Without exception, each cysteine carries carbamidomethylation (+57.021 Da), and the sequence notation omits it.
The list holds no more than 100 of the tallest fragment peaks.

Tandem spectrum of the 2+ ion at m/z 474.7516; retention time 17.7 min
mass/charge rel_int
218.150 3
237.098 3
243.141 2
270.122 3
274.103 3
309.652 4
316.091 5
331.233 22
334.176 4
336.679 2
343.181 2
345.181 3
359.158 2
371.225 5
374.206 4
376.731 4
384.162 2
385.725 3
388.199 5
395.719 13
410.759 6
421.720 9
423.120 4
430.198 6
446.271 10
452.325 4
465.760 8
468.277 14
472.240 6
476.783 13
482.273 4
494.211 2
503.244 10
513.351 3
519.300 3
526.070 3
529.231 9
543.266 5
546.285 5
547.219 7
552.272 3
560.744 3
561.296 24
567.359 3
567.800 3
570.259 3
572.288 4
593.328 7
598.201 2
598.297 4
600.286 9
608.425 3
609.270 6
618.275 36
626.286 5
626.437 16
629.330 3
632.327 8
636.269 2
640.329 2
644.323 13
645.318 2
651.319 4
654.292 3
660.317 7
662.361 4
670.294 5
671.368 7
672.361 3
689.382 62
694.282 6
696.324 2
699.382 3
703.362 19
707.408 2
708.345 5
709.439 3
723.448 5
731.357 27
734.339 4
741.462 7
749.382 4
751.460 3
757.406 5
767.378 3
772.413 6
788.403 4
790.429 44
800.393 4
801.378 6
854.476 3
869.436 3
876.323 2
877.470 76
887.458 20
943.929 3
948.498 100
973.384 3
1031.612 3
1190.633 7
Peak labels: 948.498 (precursor) | 877.470 (y8) | 689.382 (y6) | 790.429 (y7) | 618.275 (b6) | 731.357 (b7) | 561.296 (y5) | 331.233 (y3) | 703.362 (a7) | 395.719 (y7++) | 503.244 (b5) | 671.368 (y6-H2O) | 772.413 (y7-H2O) | 472.240 (KDDL internal) | 672.361 (y6-NH3) | 218.150 (y2) | 336.679 (y6-NH3++) | 359.158 (KDD internal)
Assignment: ASTKDDLAK [confident]
Modified residues: none; Molecular formula: C39H69N11O16; Precursor mass error: -3.9 ppm; Explained intensity: 53%; Backbone bonds with an ion: 7 of 8; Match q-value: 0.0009; Measured neutral mass: 947.489 Da; Peptide ends: one end was not made by the enzyme; Stretches of unproven order: A8-K9

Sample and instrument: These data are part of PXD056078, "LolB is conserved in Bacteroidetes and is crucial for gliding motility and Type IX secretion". Derived from Flavobacterium johnsoniae. Proteolytic enzyme: trypsin. Acquisition instrument: timsTOF Pro.